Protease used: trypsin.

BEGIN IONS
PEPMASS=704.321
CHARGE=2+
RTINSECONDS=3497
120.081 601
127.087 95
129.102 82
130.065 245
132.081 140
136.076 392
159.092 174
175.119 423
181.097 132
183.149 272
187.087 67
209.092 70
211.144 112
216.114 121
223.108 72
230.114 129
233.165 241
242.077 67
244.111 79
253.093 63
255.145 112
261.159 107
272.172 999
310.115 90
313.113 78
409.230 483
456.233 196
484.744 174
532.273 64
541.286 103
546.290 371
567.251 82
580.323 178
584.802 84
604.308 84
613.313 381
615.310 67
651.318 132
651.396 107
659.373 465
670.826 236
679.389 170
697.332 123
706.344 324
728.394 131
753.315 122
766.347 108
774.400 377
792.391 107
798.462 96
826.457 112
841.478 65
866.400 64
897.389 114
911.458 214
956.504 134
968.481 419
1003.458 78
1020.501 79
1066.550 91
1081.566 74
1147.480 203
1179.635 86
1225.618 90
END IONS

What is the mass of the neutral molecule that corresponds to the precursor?
Neutral mass: 1406.627 Da; formula: (m/z − 1.00728) × 2.

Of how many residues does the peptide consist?
The peptide is 11 residues long.

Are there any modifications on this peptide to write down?
Nope.

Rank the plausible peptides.
#1 IFSYMDAQNYR (98%)

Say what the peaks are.
- y(1), 175.12
- y(5), 651.32
- y(6), 766.35
- y(7), 897.39
- y(9), 1147.48
- b(2), 261.16
- a(2), 233.17
- imm F, 120.08
- imm Y, 136.08

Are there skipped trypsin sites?
There are none.